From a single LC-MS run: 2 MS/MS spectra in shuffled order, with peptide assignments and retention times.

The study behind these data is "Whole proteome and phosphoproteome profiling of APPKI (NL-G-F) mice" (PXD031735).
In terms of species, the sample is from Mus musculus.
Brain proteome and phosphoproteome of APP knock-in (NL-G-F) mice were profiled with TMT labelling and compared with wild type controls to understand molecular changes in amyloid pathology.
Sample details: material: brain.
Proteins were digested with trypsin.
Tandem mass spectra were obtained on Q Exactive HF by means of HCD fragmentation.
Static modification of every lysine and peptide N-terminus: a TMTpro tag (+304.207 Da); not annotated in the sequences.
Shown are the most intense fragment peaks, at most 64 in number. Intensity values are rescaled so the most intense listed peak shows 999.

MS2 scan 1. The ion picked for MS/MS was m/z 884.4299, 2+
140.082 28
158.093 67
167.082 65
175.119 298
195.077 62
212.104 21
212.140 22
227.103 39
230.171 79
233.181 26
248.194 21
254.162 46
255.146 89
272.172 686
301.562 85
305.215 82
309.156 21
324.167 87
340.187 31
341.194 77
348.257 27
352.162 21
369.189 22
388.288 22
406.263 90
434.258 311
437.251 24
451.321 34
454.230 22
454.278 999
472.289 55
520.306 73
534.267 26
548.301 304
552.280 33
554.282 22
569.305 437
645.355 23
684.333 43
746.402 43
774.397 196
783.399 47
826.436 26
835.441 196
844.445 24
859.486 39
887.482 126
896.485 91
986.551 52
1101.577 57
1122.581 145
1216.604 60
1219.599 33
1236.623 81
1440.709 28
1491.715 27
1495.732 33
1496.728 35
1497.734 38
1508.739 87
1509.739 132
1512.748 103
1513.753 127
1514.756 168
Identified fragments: 175.119 is y1 +R | 272.172 is y2 +P | 434.258 is b1 +E | 548.301 is b2 +N | 645.355 is b3 +P | 774.397 is b4 +E | 887.482 is b5 +L | 986.551 is b6 +V | 1101.577 is b7 +D | 1216.604 is b8 +D | 158.093 is y1-NH3 | 254.162 is y2-H2O | 255.146 is y2-NH3 | 341.194 is y3-H3PO4 | 454.278 is y4-H3PO4 | 569.305 is y5-H3PO4 | 684.333 is y6-H3PO4 | 783.399 is y7-H3PO4 | 896.485 is y8-H3PO4 | 1122.581 is y10-H3PO4 | 1236.623 is y11-H3PO4 | 406.263 is a1 | 520.306 is a2 | 746.402 is a4 | 859.486 is a5 | 835.441 is parent-H3PO4++ | 212.104 is int. NP | 227.103 is int. PE | 340.187 is int. PEL | 454.230 is int. NPEL | 554.282 is int. PELVD | 305.215 is intact tag
Ranked matches:
1) ENPELVDDLS(ph)PR, probability 99%
Eluted at 70.2 min

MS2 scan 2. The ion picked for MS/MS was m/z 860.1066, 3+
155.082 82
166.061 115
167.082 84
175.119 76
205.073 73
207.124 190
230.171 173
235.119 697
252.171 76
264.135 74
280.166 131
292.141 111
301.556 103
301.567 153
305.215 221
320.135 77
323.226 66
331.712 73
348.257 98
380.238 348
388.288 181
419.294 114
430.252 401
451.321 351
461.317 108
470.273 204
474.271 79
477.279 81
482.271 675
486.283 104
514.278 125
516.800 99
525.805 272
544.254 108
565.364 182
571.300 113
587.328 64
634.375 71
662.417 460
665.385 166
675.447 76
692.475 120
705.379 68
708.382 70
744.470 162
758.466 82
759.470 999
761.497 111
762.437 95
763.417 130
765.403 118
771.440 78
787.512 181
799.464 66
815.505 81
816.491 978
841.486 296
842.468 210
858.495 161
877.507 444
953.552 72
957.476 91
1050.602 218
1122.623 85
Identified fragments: 451.321 is y1 +K | 565.364 is y2 +N | 662.417 is y3 +P | 331.712 is y3++ | 759.470 is y4 +P | 380.238 is y4++ | 816.491 is y5 +G | 953.552 is y6 +H | 477.279 is y6++ | 1050.602 is y7 +P | 525.805 is y7++ | 461.317 is b1 +R | 675.447 is b3 +TL | 957.476 is b5 +S(ph)D | 799.464 is y5-NH3 | 665.385 is y10-H3PO4++ | 762.437 is y12-H3PO4++ | 744.470 is b4-H3PO4 | 430.252 is b5-H3PO4++ | 155.082 is int. GP | 207.124 is int. PH-CO | 235.119 is int. PH | 292.141 is int. PHG | 305.215 is intact tag
Ranked matches:
1) RTLS(ph)DPPS(ph)PLPHGPPNK, probability 95%
Eluted at 67.0 min